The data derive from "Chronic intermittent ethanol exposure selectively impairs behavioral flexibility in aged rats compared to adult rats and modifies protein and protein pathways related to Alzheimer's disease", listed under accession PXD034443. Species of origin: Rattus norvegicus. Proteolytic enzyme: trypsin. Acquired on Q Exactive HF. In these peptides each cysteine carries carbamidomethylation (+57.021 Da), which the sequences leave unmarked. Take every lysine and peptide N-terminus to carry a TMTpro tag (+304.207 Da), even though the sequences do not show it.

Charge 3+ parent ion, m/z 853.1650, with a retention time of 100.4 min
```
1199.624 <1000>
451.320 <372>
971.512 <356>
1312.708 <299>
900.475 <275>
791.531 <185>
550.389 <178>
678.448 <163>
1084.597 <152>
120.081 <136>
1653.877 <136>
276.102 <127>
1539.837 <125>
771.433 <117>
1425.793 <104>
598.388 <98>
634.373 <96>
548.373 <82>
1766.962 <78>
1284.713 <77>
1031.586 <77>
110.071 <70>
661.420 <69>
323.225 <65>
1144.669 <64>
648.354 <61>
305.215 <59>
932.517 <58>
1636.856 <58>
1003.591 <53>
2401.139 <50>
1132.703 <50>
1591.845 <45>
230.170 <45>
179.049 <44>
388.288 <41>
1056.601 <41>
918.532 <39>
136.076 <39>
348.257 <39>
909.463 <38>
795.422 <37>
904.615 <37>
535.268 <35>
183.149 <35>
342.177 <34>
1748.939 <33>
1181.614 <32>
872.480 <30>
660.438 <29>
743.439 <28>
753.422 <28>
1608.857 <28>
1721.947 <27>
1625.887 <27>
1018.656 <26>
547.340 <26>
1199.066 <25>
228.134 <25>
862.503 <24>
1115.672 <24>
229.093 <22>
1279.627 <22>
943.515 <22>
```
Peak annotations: H immonium 110.071; internal IN 228.134; internal NN 229.093; cleaved tag 305.215; internal INN 342.177; y1 451.320; b2 547.340; y2 550.389; b3 634.373; y3-H2O 660.438; y3-NH3 661.420; y3 678.448; a4 743.439; b4-H2O 753.422; b4 771.433; y4 791.531; a5 872.480; b5 900.475; y5 904.615; a6 943.515; b6 971.512; y6 1018.656; a7 1056.601; b7 1084.597; y7-NH3 1115.672; y7 1132.703; b8-H2O 1181.614; b8 1199.624; a9 1284.713; b9 1312.708; b10 1425.793; b11 1539.837; a12 1625.887; b12-NH3 1636.856; b12 1653.877; b13-H2O 1748.939; b13 1766.962
Best match: EISHEAIDLINNLLQVK [99%]
PTMs: only the fixed ones; Calculated monoisotopic mass: 2556.4772 Da; Error: -1.6 ppm; Backbone bonds with an ion: 15 of 16; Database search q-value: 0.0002; Neutral mass: 2556.473 Da; Order not shown by the fragments: E1-I2